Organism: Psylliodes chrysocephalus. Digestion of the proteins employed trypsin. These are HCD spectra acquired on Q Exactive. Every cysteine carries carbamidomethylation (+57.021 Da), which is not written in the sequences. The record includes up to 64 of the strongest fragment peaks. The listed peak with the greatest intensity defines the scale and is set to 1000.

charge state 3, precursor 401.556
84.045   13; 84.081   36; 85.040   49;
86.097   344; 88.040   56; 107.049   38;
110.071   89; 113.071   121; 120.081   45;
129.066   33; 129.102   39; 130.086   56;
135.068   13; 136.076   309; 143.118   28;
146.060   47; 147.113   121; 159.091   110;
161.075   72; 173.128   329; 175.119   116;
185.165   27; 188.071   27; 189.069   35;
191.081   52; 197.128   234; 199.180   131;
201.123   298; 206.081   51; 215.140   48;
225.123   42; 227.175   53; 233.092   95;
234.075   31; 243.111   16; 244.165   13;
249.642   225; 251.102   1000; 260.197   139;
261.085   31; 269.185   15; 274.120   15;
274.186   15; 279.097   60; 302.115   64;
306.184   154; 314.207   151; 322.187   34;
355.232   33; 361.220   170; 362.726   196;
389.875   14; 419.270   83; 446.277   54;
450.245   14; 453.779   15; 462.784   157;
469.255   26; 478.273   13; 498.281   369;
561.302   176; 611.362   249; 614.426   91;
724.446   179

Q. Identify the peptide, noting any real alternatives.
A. DYSLLIHSVR
Confidence in the match: 99%
Alternatives: none in contention

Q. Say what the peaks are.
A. 86.097 [imm(L/I)] | 88.040 [a1] | 110.071 [imm(H)] | 136.076 [imm(Y)] | 173.128 [SL-CO internal] | 175.119 [y1] | 199.180 [LL-CO internal] | 201.123 [SL internal] | 227.175 [LL internal] | 249.642 [y4(2+)] | 251.102 [a2] | 261.085 [b2-H2O] | 274.186 [y2] | 279.097 [b2] | 306.184 [y5(2+)] | 314.207 [SLL internal] | 361.220 [y3] | 362.726 [y6(2+)] | 419.270 [y7(2+)] | 453.779 [y8-H2O(2+)] | 462.784 [y8(2+)] | 498.281 [y4] | 611.362 [y5] | 724.446 [y6]

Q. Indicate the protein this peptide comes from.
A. Papilin (PSYICH_LOCUS11658, A0A9P0D704), residues 2589 to 2598.

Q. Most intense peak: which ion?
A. The ion a2 gives the peak at m/z 251.102; it corresponds to the first 2 residues (DY), charge 1+, minus CO.

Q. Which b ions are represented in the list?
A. b2.

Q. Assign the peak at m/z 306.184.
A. The m/z 306.184 peak is y5(2+), meaning the last 5 residues (IHSVR), charge 2+.